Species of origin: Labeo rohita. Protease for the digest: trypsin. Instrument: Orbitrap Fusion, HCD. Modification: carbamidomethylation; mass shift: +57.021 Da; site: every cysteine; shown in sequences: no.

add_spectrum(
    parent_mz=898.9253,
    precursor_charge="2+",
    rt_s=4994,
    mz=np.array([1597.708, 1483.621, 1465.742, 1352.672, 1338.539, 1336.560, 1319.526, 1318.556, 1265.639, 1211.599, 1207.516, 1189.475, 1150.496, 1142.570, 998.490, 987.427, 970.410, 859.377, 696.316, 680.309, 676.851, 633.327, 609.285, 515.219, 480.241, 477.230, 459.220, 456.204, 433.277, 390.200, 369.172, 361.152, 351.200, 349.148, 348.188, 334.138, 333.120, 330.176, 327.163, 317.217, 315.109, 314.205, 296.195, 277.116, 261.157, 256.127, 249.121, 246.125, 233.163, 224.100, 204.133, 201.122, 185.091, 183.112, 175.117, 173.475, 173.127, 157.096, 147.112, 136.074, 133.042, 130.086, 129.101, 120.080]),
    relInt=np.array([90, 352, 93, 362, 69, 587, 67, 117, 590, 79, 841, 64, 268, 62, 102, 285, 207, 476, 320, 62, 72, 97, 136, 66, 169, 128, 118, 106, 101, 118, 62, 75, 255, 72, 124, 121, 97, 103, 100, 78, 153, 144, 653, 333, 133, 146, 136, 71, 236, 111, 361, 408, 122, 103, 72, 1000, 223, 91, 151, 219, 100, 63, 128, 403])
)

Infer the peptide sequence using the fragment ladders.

With a charge of 2+, the precursor at m/z 898.9253 amounts to 1795.836 Da as a neutral molecule.

y series (read from the C-terminus; start 19.018, water plus a proton):
y1 147.112: +128.094 = K
y2 204.133: +57.021 = G
y3 351.200: +147.067 = F
y4 480.241: +129.041 = E
y5 609.285: +129.044 = E
y6 696.316: +87.031 = S
y7 859.377: +163.061 = Y
y8 987.427: +128.050 = Q
y9 1150.496: +163.069 = Y
y10 1207.516: +57.020 = G
y11 1336.560: +129.044 = E
y12 1483.621: +147.061 = F
Between the last y ion and the whole peptide (MH+): 313.22 = a gap that this step does not resolve

b ladder, read from the N-terminal end, beginning with a proton (1.007):
b2 201.122: +200.115 = perhaps L/I + S, or T + V (order unknown)
b3 314.205: +113.083 = L/I

Result: [200.115]LFEGYQYSEEFGK, incomplete where a mass is shown. Mass does not tell L from I, so L stands for either.

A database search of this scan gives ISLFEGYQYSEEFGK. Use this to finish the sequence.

200.115: IS, 200.116 by calculation
Its calculated mass is 1795.830 Da, and the precursor gives 1795.836.

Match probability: 99%
Peak assignments:
1207.52 y10
296.20 b3-H2O
1336.56 y11
859.38 y7
201.12 b2
120.08 immonium F
204.13 y2
1483.62 y12
277.12 int(FE)
696.32 y6
987.43 y8
1150.50 y9
351.20 y3
233.16 int(LF-CO)
173.13 a2
136.07 immonium Y
970.41 y8-NH3
480.24 y4
147.11 y1
314.21 b3
249.12 int(FE-CO)
609.29 y5
261.16 int(LF)
129.10 y1-H2O
477.23 int(SLFE)
348.19 int(SLF)
334.14 int(FEG)
390.20 int(LFE)
1318.56 y11-H2O
183.11 b2-H2O
349.15 int(GYQ)
1319.53 y11-NH3
130.09 y1-NH3